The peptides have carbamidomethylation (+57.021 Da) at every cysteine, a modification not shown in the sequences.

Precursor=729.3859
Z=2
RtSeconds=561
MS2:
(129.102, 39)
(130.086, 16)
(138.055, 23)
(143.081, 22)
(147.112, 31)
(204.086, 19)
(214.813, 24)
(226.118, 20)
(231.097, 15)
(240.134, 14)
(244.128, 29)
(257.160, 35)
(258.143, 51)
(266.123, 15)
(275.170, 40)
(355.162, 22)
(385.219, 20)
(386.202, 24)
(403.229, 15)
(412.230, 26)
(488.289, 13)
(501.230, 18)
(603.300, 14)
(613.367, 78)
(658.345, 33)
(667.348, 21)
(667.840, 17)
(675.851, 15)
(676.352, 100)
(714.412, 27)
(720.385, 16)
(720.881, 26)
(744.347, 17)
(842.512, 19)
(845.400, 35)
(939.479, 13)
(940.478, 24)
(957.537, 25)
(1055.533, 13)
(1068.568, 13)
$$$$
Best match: AATEQDKTPLQQK - near certain, 99%
Modified residues: none; Calculated monoisotopic mass: 1456.7522 Da; Bonds covered: 9 of 12; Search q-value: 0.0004; Taxon: Mus musculus; Cleavage: one end was not made by the enzyme; Stretches of unproven order: E4-Q5, P9-L10
Peak annotations:
| m/z | ion |
|---|---|
| 129.102 | y1-H2O |
| 130.086 | y1-NH3 |
| 143.081 | b2 |
| 147.112 | y1 |
| 226.118 | b3-H2O |
| 231.097 | TE internal |
| 244.128 | b3 |
| 257.160 | y2-H2O |
| 258.143 | y2-NH3 |
| 275.170 | y2 |
| 355.162 | b4-H2O |
| 385.219 | y3-H2O |
| 386.202 | y3-NH3 |
| 403.229 | y3 |
| 501.230 | b5 |
| 613.367 | y5 |
| 658.345 | y11^2 |
| 714.412 | y6 |
| 744.347 | b7 |
| 842.512 | y7 |
| 845.400 | b8 |
| 957.537 | y8 |
| 1055.533 | b10 |
| 1068.568 | y9-NH3 |

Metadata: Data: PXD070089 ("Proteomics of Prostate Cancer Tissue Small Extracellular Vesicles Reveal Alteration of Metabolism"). The sample was prepared from Mus musculus. Sample details: material: prostate tissue small extracellular vesicles; extract: ultracentrifugation with iodixanol density cushion. enzyme=trypsin. Fragmentation by HCD; spectra measured on Q Exactive HF.